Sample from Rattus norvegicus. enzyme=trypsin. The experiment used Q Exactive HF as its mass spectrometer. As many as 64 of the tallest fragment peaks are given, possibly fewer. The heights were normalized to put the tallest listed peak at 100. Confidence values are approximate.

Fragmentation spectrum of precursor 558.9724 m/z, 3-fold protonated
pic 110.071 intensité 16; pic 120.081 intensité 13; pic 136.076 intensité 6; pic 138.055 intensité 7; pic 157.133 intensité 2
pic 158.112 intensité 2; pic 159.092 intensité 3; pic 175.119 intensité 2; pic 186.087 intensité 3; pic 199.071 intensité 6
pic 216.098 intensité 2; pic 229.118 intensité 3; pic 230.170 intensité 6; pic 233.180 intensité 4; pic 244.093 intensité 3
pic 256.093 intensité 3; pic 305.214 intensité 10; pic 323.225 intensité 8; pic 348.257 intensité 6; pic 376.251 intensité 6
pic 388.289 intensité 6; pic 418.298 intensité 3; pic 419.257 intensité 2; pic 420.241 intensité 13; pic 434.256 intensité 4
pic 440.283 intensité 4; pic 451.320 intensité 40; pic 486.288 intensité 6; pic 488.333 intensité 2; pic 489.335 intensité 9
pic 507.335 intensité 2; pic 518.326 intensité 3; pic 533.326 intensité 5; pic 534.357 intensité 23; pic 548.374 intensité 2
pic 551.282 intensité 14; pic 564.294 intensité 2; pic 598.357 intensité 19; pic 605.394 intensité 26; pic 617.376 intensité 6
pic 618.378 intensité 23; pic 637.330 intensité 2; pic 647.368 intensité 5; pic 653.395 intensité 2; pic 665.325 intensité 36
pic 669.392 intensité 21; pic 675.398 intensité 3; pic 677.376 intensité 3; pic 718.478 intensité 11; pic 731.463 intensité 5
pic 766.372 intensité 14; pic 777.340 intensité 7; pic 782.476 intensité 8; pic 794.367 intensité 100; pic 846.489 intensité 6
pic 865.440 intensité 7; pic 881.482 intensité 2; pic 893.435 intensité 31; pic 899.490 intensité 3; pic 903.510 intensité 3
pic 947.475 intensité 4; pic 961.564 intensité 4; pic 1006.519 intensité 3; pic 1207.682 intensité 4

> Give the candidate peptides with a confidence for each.
[+304.2071]-DMNEVLAM[+15.9949]K[+304.2071] (confidence 0.99)

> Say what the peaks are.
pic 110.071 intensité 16 [?]; pic 120.081 intensité 13 [?]; pic 136.076 intensité 6 [?]; pic 138.055 intensité 7 [?]; pic 157.133 intensité 2 [?]
pic 158.112 intensité 2 [?]; pic 159.092 intensité 3 [?]; pic 175.119 intensité 2 [?]; pic 186.087 intensité 3 [?]; pic 199.071 intensité 6 [?]
pic 216.098 intensité 2 [int(NE-CO)]; pic 229.118 intensité 3 [int(EV)]; pic 230.170 intensité 6 [?]; pic 233.180 intensité 4 [?]; pic 244.093 intensité 3 [int(NE)]
pic 256.093 intensité 3 [?]; pic 305.214 intensité 10 [whole tag]; pic 323.225 intensité 8 [?]; pic 348.257 intensité 6 [?]; pic 376.251 intensité 6 [?]
pic 388.289 intensité 6 [?]; pic 418.298 intensité 3 [?]; pic 419.257 intensité 2 [?]; pic 420.241 intensité 13 [b1]; pic 434.256 intensité 4 [?]
pic 440.283 intensité 4 [?]; pic 451.320 intensité 40 [y1]; pic 486.288 intensité 6 [?]; pic 488.333 intensité 2 [?]; pic 489.335 intensité 9 [?]
pic 507.335 intensité 2 [?]; pic 518.326 intensité 3 [?]; pic 533.326 intensité 5 [?]; pic 534.357 intensité 23 [y2-CH4SO]; pic 548.374 intensité 2 [?]
pic 551.282 intensité 14 [b2]; pic 564.294 intensité 2 [?]; pic 598.357 intensité 19 [y2]; pic 605.394 intensité 26 [y3-CH4SO]; pic 617.376 intensité 6 [?]
pic 618.378 intensité 23 [?]; pic 637.330 intensité 2 [a3]; pic 647.368 intensité 5 [?]; pic 653.395 intensité 2 [?]; pic 665.325 intensité 36 [b3]
pic 669.392 intensité 21 [y3]; pic 675.398 intensité 3 [?]; pic 677.376 intensité 3 [?]; pic 718.478 intensité 11 [y4-CH4SO]; pic 731.463 intensité 5 [?]
pic 766.372 intensité 14 [a4]; pic 777.340 intensité 7 [b4-NH3]; pic 782.476 intensité 8 [y4]; pic 794.367 intensité 100 [b4]; pic 846.489 intensité 6 [?]
pic 865.440 intensité 7 [a5]; pic 881.482 intensité 2 [?]; pic 893.435 intensité 31 [b5]; pic 899.490 intensité 3 [?]; pic 903.510 intensité 3 [?]
pic 947.475 intensité 4 [?]; pic 961.564 intensité 4 [?]; pic 1006.519 intensité 3 [b6]; pic 1207.682 intensité 4 [?]

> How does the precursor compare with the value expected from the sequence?
The theoretical m/z is 558.9732, which gives an error of -1.4 ppm.

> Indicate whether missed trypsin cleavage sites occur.
No site was missed.

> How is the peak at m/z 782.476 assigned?
mz=782.476; ion=y4; description=the last 4 residues (LAMK), charge 1+